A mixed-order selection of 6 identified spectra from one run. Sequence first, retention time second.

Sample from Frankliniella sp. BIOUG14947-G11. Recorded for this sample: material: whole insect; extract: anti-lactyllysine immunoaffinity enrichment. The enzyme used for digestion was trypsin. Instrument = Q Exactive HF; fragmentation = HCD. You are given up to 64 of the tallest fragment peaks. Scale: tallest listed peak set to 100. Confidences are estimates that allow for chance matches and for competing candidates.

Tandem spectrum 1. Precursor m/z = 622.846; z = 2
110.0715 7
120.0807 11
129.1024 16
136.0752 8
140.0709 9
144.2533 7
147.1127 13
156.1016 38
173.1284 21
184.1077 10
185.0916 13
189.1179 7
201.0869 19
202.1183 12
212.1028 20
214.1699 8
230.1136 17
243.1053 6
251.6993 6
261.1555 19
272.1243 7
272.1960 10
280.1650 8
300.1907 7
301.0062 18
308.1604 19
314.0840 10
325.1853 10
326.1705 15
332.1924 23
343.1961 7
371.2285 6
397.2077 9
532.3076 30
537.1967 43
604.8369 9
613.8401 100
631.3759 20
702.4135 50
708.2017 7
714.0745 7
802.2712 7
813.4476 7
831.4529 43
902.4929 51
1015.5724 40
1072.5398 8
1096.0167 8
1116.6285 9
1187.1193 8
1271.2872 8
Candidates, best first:
  QTLAEAVK(lac)AGGK (fairly confident, 90%)
Annotation:
110.0715 7 unassigned
120.0807 11 unassigned
129.1024 16 y1-18
136.0752 8 unassigned
140.0709 9 unassigned
144.2533 7 unassigned
147.1127 13 y1
156.1016 38 unassigned
173.1284 21 unassigned
184.1077 10 unassigned
185.0916 13 unassigned
189.1179 7 unassigned
201.0869 19 int AE
202.1183 12 a2
212.1028 20 b2-18
214.1699 8 unassigned
230.1136 17 b2
243.1053 6 unassigned
251.6993 6 unassigned
261.1555 19 y3
272.1243 7 int AEA
272.1960 10 int VK(lac)-28
280.1650 8 unassigned
300.1907 7 int VK(lac)
301.0062 18 unassigned
308.1604 19 unassigned
314.0840 10 unassigned
325.1853 10 b3-18
326.1705 15 b3-17
332.1924 23 y4
343.1961 7 b3
371.2285 6 int AVK(lac)
397.2077 9 b4-17
532.3076 30 y5
537.1967 43 unassigned
604.8369 9 unassigned
613.8401 100 precursor-18^2
631.3759 20 y6
702.4135 50 y7
708.2017 7 unassigned
714.0745 7 unassigned
802.2712 7 unassigned
813.4476 7 y8-18
831.4529 43 y8
902.4929 51 y9
1015.5724 40 y10
1072.5398 8 unassigned
1096.0167 8 unassigned
1116.6285 9 y11
1187.1193 8 unassigned
1271.2872 8 unassigned
Eluted at 35.5 min

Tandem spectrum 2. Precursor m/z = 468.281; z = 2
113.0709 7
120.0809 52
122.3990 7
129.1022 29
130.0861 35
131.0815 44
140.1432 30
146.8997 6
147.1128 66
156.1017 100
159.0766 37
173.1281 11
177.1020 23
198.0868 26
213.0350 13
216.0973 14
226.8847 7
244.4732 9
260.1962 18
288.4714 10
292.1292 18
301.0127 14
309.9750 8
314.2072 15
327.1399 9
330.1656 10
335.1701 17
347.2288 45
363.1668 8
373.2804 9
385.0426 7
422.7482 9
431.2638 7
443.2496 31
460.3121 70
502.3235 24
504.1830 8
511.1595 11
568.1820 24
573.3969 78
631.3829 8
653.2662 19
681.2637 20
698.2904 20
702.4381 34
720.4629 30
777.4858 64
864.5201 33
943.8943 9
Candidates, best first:
  ASGFLLK(lac)K (fairly confident, 90%)
Annotation:
113.0709 7 unassigned
120.0809 52 F immonium
122.3990 7 unassigned
129.1022 29 y1-18
130.0861 35 y1-17
131.0815 44 a2
140.1432 30 unassigned
146.8997 6 unassigned
147.1128 66 y1
156.1017 100 unassigned
159.0766 37 b2
173.1281 11 unassigned
177.1020 23 unassigned
198.0868 26 b3-18
213.0350 13 unassigned
216.0973 14 b3
226.8847 7 unassigned
244.4732 9 unassigned
260.1962 18 unassigned
288.4714 10 unassigned
292.1292 18 int SGF
301.0127 14 unassigned
309.9750 8 unassigned
314.2072 15 int LK(lac)
327.1399 9 unassigned
330.1656 10 unassigned
335.1701 17 a4
347.2288 45 y2
363.1668 8 b4
373.2804 9 unassigned
385.0426 7 unassigned
422.7482 9 unassigned
431.2638 7 int GFLL
443.2496 31 unassigned
460.3121 70 y3
502.3235 24 unassigned
504.1830 8 unassigned
511.1595 11 unassigned
568.1820 24 unassigned
573.3969 78 y4
631.3829 8 unassigned
653.2662 19 unassigned
681.2637 20 unassigned
698.2904 20 unassigned
702.4381 34 unassigned
720.4629 30 y5
777.4858 64 y6
864.5201 33 y7
943.8943 9 unassigned
Eluted at 38.2 min

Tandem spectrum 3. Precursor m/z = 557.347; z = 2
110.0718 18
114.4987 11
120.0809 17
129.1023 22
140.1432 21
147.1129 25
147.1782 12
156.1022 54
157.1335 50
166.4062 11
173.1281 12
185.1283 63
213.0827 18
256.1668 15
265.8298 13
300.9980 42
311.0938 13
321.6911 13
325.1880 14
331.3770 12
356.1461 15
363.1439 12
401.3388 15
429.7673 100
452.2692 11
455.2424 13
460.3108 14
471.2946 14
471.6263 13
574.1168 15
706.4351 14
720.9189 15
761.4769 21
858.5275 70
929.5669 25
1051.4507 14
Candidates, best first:
  ALAPSTIK(lac)IK (fairly confident, 90%)
Annotation:
110.0718 18 unassigned
114.4987 11 unassigned
120.0809 17 unassigned
129.1023 22 y1-18
140.1432 21 unassigned
147.1129 25 y1
147.1782 12 unassigned
156.1022 54 unassigned
157.1335 50 a2
166.4062 11 unassigned
173.1281 12 unassigned
185.1283 63 b2
213.0827 18 unassigned
256.1668 15 b3
265.8298 13 unassigned
300.9980 42 unassigned
311.0938 13 unassigned
321.6911 13 unassigned
325.1880 14 unassigned
331.3770 12 unassigned
356.1461 15 unassigned
363.1439 12 unassigned
401.3388 15 unassigned
429.7673 100 y7^2
452.2692 11 unassigned
455.2424 13 unassigned
460.3108 14 y3
471.2946 14 unassigned
471.6263 13 unassigned
574.1168 15 unassigned
706.4351 14 unassigned
720.9189 15 unassigned
761.4769 21 y6
858.5275 70 y7
929.5669 25 y8
1051.4507 14 unassigned
Eluted at 38.8 min

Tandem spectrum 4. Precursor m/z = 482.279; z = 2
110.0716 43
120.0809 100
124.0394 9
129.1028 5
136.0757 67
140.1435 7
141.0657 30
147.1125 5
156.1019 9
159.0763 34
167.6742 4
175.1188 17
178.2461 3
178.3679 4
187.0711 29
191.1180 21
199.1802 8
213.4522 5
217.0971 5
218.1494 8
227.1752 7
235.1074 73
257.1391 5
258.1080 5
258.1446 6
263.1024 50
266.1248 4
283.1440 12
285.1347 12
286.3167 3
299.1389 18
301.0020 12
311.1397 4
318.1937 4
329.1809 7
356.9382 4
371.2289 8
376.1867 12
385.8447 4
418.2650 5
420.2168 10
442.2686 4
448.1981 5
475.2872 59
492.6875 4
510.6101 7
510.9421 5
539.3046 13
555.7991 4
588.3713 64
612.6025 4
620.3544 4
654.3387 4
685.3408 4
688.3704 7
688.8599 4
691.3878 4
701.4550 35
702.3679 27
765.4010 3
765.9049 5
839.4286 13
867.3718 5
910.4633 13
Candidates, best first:
  DFILGK(lac)AK (fairly confident, 90%)
Annotation:
110.0716 43 unassigned
120.0809 100 F immonium
124.0394 9 unassigned
129.1028 5 y1-18
136.0757 67 unassigned
140.1435 7 unassigned
141.0657 30 unassigned
147.1125 5 y1
156.1019 9 unassigned
159.0763 34 unassigned
167.6742 4 unassigned
175.1188 17 unassigned
178.2461 3 unassigned
178.3679 4 unassigned
187.0711 29 unassigned
191.1180 21 unassigned
199.1802 8 int IL-28
213.4522 5 unassigned
217.0971 5 unassigned
218.1494 8 y2
227.1752 7 int IL
235.1074 73 a2
257.1391 5 unassigned
258.1080 5 unassigned
258.1446 6 int GK(lac)
263.1024 50 b2
266.1248 4 unassigned
283.1440 12 unassigned
285.1347 12 unassigned
286.3167 3 unassigned
299.1389 18 unassigned
301.0020 12 unassigned
311.1397 4 unassigned
318.1937 4 unassigned
329.1809 7 int GK(lac)A
356.9382 4 unassigned
371.2289 8 int LGK(lac)
376.1867 12 b3
385.8447 4 unassigned
418.2650 5 y3
420.2168 10 unassigned
442.2686 4 int LGK(lac)A
448.1981 5 unassigned
475.2872 59 y4
492.6875 4 unassigned
510.6101 7 unassigned
510.9421 5 unassigned
539.3046 13 unassigned
555.7991 4 unassigned
588.3713 64 y5
612.6025 4 unassigned
620.3544 4 unassigned
654.3387 4 unassigned
685.3408 4 unassigned
688.3704 7 unassigned
688.8599 4 unassigned
691.3878 4 unassigned
701.4550 35 y6
702.3679 27 unassigned
765.4010 3 unassigned
765.9049 5 unassigned
839.4286 13 unassigned
867.3718 5 unassigned
910.4633 13 unassigned
Eluted at 46.7 min

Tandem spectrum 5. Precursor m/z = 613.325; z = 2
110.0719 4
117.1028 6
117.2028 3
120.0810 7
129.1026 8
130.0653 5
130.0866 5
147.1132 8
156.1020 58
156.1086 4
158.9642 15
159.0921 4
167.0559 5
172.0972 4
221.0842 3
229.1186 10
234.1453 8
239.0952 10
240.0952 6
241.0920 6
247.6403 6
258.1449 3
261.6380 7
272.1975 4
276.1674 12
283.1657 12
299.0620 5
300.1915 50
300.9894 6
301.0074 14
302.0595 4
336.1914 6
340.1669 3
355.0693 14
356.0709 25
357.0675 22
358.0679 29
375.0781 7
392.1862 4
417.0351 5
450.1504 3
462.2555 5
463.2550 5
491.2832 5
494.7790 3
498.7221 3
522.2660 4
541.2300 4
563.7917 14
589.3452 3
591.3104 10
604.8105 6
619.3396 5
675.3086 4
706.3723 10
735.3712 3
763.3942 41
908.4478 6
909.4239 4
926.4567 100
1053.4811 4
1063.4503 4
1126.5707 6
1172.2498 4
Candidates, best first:
  VK(lac)YGSGAGSLSK (fairly confident, 90%)
Annotation:
110.0719 4 unassigned
117.1028 6 unassigned
117.2028 3 unassigned
120.0810 7 unassigned
129.1026 8 y1-18
130.0653 5 unassigned
130.0866 5 y1-17
147.1132 8 y1
156.1020 58 unassigned
156.1086 4 unassigned
158.9642 15 unassigned
159.0921 4 unassigned
167.0559 5 unassigned
172.0972 4 unassigned
221.0842 3 unassigned
229.1186 10 unassigned
234.1453 8 y2
239.0952 10 unassigned
240.0952 6 unassigned
241.0920 6 unassigned
247.6403 6 unassigned
258.1449 3 int GSL
261.6380 7 unassigned
272.1975 4 a2
276.1674 12 unassigned
283.1657 12 b2-17
299.0620 5 unassigned
300.1915 50 b2
300.9894 6 unassigned
301.0074 14 unassigned
302.0595 4 unassigned
336.1914 6 unassigned
340.1669 3 unassigned
355.0693 14 unassigned
356.0709 25 unassigned
357.0675 22 unassigned
358.0679 29 unassigned
375.0781 7 unassigned
392.1862 4 unassigned
417.0351 5 unassigned
450.1504 3 unassigned
462.2555 5 unassigned
463.2550 5 b3
491.2832 5 y5
494.7790 3 unassigned
498.7221 3 unassigned
522.2660 4 unassigned
541.2300 4 unassigned
563.7917 14 y11^2
589.3452 3 unassigned
591.3104 10 unassigned
604.8105 6 precursor-17^2
619.3396 5 y7
675.3086 4 unassigned
706.3723 10 y8
735.3712 3 b7
763.3942 41 y9
908.4478 6 y10-18
909.4239 4 y10-17
926.4567 100 y10
1053.4811 4 unassigned
1063.4503 4 unassigned
1126.5707 6 y11
1172.2498 4 unassigned
Eluted at 23.6 min

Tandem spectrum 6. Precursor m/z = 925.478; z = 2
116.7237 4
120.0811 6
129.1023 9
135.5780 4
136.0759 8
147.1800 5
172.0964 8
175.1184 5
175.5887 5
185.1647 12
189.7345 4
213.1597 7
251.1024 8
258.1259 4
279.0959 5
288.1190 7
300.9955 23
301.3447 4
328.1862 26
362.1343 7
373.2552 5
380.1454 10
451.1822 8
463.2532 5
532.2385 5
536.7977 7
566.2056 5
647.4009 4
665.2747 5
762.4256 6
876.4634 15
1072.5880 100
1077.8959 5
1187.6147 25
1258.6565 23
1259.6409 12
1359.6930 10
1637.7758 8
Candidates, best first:
  IVDYTADPVNGFNAVVR (confident, 99%)
Annotation:
116.7237 4 unassigned
120.0811 6 F immonium
129.1023 9 unassigned
135.5780 4 unassigned
136.0759 8 Y immonium
147.1800 5 unassigned
172.0964 8 unassigned
175.1184 5 y1
175.5887 5 unassigned
185.1647 12 a2
189.7345 4 unassigned
213.1597 7 b2
251.1024 8 int DY-28
258.1259 4 unassigned
279.0959 5 int DY
288.1190 7 int TAD
300.9955 23 unassigned
301.3447 4 unassigned
328.1862 26 b3
362.1343 7 int DYT-18
373.2552 5 y3
380.1454 10 int DYT
451.1822 8 int DYTA
463.2532 5 unassigned
532.2385 5 unassigned
536.7977 7 y10^2
566.2056 5 unassigned
647.4009 4 unassigned
665.2747 5 unassigned
762.4256 6 y7
876.4634 15 y8
1072.5880 100 y10
1077.8959 5 unassigned
1187.6147 25 y11
1258.6565 23 y12
1259.6409 12 unassigned
1359.6930 10 y13
1637.7758 8 y15
Eluted at 57.2 min